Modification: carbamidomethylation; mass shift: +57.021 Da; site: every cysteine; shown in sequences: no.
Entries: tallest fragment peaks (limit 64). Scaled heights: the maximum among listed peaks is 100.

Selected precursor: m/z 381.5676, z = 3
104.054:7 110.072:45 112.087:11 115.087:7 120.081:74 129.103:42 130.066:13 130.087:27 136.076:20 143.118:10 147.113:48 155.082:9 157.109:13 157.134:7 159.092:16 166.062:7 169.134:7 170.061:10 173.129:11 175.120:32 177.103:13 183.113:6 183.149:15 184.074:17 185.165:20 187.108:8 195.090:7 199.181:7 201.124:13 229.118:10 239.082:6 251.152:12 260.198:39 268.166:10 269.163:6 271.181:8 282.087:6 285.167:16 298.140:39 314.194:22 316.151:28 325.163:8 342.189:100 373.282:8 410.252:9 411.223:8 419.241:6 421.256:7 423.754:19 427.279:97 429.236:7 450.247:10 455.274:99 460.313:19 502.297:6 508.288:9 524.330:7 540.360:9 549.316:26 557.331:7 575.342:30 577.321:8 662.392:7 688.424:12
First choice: RQGLIDSLIK (very high)
Calculated mass: 1141.6819 Da; Cleavages seen: 8 of 9; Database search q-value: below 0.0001; From protein: Large ribosomal subunit protein uL3m (mrpl9, Q1K8T6); Residues: 358-367; Organism: Neurospora crassa; Precursor neutral mass: 1141.681 Da
What each peak is:
104.054 7 unknown
110.072 45 unknown
112.087 11 immonium R-NH3
115.087 7 unknown
120.081 74 unknown
129.103 42 y1-H2O
130.066 13 unknown
130.087 27 y1-NH3
136.076 20 unknown
143.118 10 unknown
147.113 48 y1
155.082 9 unknown
157.109 13 unknown
157.134 7 unknown
159.092 16 unknown
166.062 7 unknown
169.134 7 unknown
170.061 10 unknown
173.129 11 unknown
175.120 32 unknown
177.103 13 unknown
183.113 6 unknown
183.149 15 unknown
184.074 17 unknown
185.165 20 unknown
187.108 8 unknown
195.090 7 unknown
199.181 7 unknown
201.124 13 unknown
229.118 10 unknown
239.082 6 unknown
251.152 12 unknown
260.198 39 y2
268.166 10 unknown
269.163 6 unknown
271.181 8 unknown
282.087 6 unknown
285.167 16 b2
298.140 39 int. IDS-H2O
314.194 22 a3
316.151 28 int. IDS
325.163 8 b3-NH3
342.189 100 b3
373.282 8 y3
410.252 9 unknown
411.223 8 unknown
419.241 6 unknown
421.256 7 y8-NH3(2+)
423.754 19 unknown
427.279 97 a4
429.236 7 int. LIDS
450.247 10 unknown
455.274 99 b4
460.313 19 y4
502.297 6 unknown
508.288 9 unknown
524.330 7 unknown
540.360 9 unknown
549.316 26 unknown
557.331 7 y5-H2O
575.342 30 y5
577.321 8 unknown
662.392 7 unknown
688.424 12 y6

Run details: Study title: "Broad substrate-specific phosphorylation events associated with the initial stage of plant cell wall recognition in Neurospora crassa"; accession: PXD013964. The sample was prepared from Neurospora crassa. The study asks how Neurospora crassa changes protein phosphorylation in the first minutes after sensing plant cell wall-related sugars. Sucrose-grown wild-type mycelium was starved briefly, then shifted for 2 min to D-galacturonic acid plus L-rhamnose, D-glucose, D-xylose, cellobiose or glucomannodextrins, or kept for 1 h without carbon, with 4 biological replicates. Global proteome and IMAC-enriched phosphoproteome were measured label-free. Recorded for this sample: strain: FGSC 2489; genotype: wild type; medium: Vogel's salts, pre-grown on 2% sucrose; treatment: D-xylose; dose: 2 mM; time: 2 minute. For digestion, trypsin was used. Instrument used: Q Exactive.